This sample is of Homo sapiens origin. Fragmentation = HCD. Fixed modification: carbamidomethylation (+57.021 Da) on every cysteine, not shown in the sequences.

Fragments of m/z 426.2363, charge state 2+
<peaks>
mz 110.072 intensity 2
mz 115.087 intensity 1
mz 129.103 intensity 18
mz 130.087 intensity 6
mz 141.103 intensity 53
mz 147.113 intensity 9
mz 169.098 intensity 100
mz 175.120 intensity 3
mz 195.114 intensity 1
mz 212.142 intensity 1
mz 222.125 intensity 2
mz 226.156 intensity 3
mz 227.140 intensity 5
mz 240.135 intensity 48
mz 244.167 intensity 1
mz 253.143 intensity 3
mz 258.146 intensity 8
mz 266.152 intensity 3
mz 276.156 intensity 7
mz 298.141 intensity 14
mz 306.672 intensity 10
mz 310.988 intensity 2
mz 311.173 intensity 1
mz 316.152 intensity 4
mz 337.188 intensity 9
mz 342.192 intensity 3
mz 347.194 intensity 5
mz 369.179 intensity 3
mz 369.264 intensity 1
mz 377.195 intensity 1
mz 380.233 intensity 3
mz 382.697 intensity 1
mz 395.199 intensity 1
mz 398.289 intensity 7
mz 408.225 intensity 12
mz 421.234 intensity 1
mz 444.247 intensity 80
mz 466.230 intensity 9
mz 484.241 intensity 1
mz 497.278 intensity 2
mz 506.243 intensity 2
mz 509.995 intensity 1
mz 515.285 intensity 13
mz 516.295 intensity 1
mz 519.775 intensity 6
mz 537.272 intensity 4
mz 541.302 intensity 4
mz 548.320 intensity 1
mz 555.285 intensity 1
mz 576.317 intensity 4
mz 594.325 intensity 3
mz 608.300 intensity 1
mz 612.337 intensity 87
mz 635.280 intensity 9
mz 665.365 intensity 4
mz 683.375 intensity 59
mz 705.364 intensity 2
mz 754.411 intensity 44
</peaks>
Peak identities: 169.098 b(2); 612.337 y(6); 444.247 y(4); 683.375 y(7); 141.103 a(2); 240.135 b(3); 754.411 y(8); 129.103 y(1)-18; 298.141 int. PAE; 515.285 y(5); 408.225 b(5); 306.672 y(6)(2+); 337.188 b(4); 466.230 int. PAPAE; 147.113 y(1); 258.146 y(5)(2+); 276.156 y(2); 130.087 y(1)-17; 347.194 y(3); 576.317 b(7); 665.365 y(7)-18; 594.325 y(6)-18; 369.179 int. APAE; 380.233 a(5); 266.152 int. PAP; 342.192 y(7)(2+); 222.125 b(3)-18; 705.364 b(8); 497.278 y(5)-18; 212.142 a(3); 311.173 int. AAPA; 548.320 a(7)
Hits: {"PAAPAPAEK": 0.99}
PTMs: none | Monoisotopic mass: 850.4549 Da | Error: +3.7 ppm | Bonds covered: 8 of 8 | Order taken from the database: none